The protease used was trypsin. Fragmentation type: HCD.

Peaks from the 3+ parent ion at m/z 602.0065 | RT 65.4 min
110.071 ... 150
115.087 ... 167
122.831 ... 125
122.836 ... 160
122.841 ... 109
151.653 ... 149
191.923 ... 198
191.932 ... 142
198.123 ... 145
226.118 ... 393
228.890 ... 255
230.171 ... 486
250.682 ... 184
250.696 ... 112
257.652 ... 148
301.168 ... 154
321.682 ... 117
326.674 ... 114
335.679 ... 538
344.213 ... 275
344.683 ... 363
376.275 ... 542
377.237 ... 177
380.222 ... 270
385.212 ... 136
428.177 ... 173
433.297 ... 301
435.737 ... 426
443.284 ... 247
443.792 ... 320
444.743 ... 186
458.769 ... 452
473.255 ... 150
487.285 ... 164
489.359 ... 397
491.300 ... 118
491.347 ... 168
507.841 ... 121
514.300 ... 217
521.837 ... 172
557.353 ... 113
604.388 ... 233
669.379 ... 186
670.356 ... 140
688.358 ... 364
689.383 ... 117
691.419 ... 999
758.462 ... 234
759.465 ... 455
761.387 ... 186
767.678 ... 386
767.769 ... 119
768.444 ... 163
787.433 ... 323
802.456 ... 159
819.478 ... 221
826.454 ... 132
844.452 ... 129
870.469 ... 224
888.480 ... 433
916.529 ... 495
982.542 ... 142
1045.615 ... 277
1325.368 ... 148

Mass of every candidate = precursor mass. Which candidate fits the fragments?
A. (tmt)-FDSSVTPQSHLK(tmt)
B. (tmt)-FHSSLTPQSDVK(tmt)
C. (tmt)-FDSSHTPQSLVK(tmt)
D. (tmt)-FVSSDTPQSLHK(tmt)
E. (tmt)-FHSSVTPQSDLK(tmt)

Selected: E, (tmt)-FHSSVTPQSDLK(tmt). How many b and y ions does each candidate match? 3 for A, 7 for B, 2 for C, 2 for D and 16 for E.

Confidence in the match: 99%
Interpreted peaks: y4 at 691.419; y1 at 376.275; b4-H2O^2 at 335.679; y6 at 916.529; intact tag at 230.171; y6^2 at 458.769; b6 at 888.480; b6-H2O^2 at 435.737; y2 at 489.359; internal PQ at 226.118; b4 at 688.358; b4^2 at 344.683; b5 at 787.433; y3 at 604.388; b6-H2O at 870.469; y5 at 819.478; b2 at 514.300; b6^2 at 444.743; b1 at 377.237; internal PQSD at 428.177; y5-NH3 at 802.456; b3^2 at 301.168; imm. H at 110.071; b2^2 at 257.652; internal PQ-CO at 198.123; b4-H2O at 670.356; b5-H2O^2 at 385.212